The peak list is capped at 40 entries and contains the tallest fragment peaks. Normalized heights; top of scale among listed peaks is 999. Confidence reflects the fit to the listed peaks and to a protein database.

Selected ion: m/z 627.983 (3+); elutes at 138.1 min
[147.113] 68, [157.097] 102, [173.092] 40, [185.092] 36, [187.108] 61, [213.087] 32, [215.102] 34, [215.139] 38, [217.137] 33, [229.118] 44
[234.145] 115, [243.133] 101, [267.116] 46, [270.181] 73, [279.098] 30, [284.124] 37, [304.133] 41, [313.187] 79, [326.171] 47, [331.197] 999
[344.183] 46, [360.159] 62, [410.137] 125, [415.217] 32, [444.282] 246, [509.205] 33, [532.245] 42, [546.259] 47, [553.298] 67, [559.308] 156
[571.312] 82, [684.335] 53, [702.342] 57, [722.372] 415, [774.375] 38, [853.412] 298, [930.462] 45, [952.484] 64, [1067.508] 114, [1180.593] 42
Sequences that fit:
1. GVLETAMLDVMYDIPSK | 99%
Theoretical neutral mass: 1880.9264 Da
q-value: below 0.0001
From protein: ATP-dependent Clp protease ATP-binding subunit ClpX (clpX, Q6MH12)
Taxon: Bdellovibrio bacteriovorus
Precursor neutral mass: 1880.927 Da
Marked peaks: y3+ (331.197), y6+ (722.372), y7+ (853.412), y4+ (444.282), y5+ (559.308), int(MYD) (410.137), y2+ (234.145), y9+ (1067.508), b2+ (157.097), int(LE) (243.133), b6+ (571.312), y3-H2O+ (313.187), b3+ (270.181), y1+ (147.113), b6-H2O+ (553.298), y8+ (952.484), int(MLD) (360.159), int(DV-CO) (187.108), b7+ (702.342), b7-H2O+ (684.335), int(DIP) (326.171), int(LET) (344.183), b9+ (930.462), int(LD) (229.118), y10+ (1180.593), int(TAM) (304.133), int(TA) (173.092), int(LE-CO) (215.139), int(PS) (185.092), int(DV) (215.102), int(DVMY) (509.205), int(LETA) (415.217), int(YD) (279.098)

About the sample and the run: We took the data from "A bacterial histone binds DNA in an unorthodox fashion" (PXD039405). The sample: organism: Bdellovibrio bacteriovorus; material: cells; extract: whole cell extract; method: Q Exactive, HCD, 120 min gradient. For digestion, trypsin was used. Ion dissociation was performed by HCD.